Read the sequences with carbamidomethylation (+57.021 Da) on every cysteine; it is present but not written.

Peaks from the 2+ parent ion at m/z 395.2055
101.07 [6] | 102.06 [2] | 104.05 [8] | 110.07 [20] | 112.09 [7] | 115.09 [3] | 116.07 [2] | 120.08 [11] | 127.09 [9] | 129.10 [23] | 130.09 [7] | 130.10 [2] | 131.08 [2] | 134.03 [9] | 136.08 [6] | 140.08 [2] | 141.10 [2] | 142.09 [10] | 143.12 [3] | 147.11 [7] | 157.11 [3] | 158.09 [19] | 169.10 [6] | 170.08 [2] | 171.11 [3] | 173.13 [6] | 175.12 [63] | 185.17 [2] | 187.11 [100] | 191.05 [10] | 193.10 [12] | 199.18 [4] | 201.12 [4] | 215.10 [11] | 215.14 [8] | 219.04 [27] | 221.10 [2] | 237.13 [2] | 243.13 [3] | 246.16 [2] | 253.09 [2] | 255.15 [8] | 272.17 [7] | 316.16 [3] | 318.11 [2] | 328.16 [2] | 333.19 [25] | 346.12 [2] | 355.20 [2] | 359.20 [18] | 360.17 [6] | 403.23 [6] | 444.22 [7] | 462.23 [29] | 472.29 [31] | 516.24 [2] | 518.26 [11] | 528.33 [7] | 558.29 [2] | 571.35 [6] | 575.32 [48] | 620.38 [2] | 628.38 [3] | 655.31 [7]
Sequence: DVLESAR
Est. probability: 0.90
Molecular formula: C32H56N10O13 | Theoretical neutral mass: 788.4028 Da | Share of listed intensity explained: 50% | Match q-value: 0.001 | Protein match: Threonine synthase (NCU03425, Q1K5C3) | Species: Neurospora crassa | Measured neutral mass: 788.396 Da
Assigned peaks:
101.07 [6] <?> | 102.06 [2] <Imm-E> | 104.05 [8] <?> | 110.07 [20] <?> | 112.09 [7] <Imm-R-NH3> | 115.09 [3] <?> | 116.07 [2] <?> | 120.08 [11] <?> | 127.09 [9] <?> | 129.10 [23] <?> | 130.09 [7] <?> | 130.10 [2] <?> | 131.08 [2] <?> | 134.03 [9] <?> | 136.08 [6] <?> | 140.08 [2] <?> | 141.10 [2] <?> | 142.09 [10] <?> | 143.12 [3] <?> | 147.11 [7] <?> | 157.11 [3] <y1-H2O> | 158.09 [19] <y1-NH3> | 169.10 [6] <?> | 170.08 [2] <?> | 171.11 [3] <?> | 173.13 [6] <?> | 175.12 [63] <y1> | 185.17 [2] <?> | 187.11 [100] <a2> | 191.05 [10] <?> | 193.10 [12] <?> | 199.18 [4] <?> | 201.12 [4] <?> | 215.10 [11] <b2> | 215.14 [8] <int LE-CO> | 219.04 [27] <?> | 221.10 [2] <?> | 237.13 [2] <?> | 243.13 [3] <int LE> | 246.16 [2] <y2> | 253.09 [2] <?> | 255.15 [8] <?> | 272.17 [7] <?> | 316.16 [3] <y3-NH3> | 318.11 [2] <?> | 328.16 [2] <?> | 333.19 [25] <y3> | 346.12 [2] <?> | 355.20 [2] <?> | 359.20 [18] <?> | 360.17 [6] <?> | 403.23 [6] <?> | 444.22 [7] <y4-H2O> | 462.23 [29] <y4> | 472.29 [31] <?> | 516.24 [2] <?> | 518.26 [11] <?> | 528.33 [7] <?> | 558.29 [2] <y5-NH3> | 571.35 [6] <?> | 575.32 [48] <y5> | 620.38 [2] <?> | 628.38 [3] <?> | 655.31 [7] <?>

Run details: organism=Neurospora crassa. Experimental condition: strain: FGSC 2489; genotype: wild type; medium: Vogel's salts, pre-grown on 2% sucrose; treatment: D-galacturonic acid + L-rhamnose; dose: 1 mM each; time: 2 minute. Peptides were produced with trypsin as the protease. MS instrument: Q Exactive.